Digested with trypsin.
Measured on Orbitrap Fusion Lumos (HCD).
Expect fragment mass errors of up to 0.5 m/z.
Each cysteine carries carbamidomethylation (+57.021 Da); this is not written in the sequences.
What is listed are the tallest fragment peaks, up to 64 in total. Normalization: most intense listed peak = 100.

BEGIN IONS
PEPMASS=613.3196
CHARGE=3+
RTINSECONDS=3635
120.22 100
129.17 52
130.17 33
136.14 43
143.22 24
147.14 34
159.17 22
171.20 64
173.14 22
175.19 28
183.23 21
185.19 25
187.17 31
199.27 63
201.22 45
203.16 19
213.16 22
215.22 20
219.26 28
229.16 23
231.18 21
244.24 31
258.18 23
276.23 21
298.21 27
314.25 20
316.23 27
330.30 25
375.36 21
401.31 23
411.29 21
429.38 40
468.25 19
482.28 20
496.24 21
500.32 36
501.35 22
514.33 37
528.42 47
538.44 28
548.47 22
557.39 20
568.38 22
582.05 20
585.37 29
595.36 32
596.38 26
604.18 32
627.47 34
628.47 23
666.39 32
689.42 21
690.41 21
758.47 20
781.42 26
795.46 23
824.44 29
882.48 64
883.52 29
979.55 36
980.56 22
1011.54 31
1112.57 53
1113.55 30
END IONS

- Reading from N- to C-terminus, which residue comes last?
  Residue: lysine (K).

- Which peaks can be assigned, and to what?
  147.14 [y1] | 276.23 [y2] | 375.36 [y3] | 538.44 [y4] | 666.39 [y5] | 781.42 [y6] | 882.48 [y7] | 1011.54 [y8] | 1112.57 [y9] | 199.27 [b2] | 298.21 [b3] | 514.33 [b5] | 627.47 [b6] | 129.17 [y1-H2O] | 258.18 [y2-H2O] | 496.24 [b5-H2O] | 171.20 [a2] | 136.14 [Imm-Y] | 883.52 [y7 isotope] | 1113.55 [y9 isotope]

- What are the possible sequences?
  VVVTDLVTETDQYVEK, 99%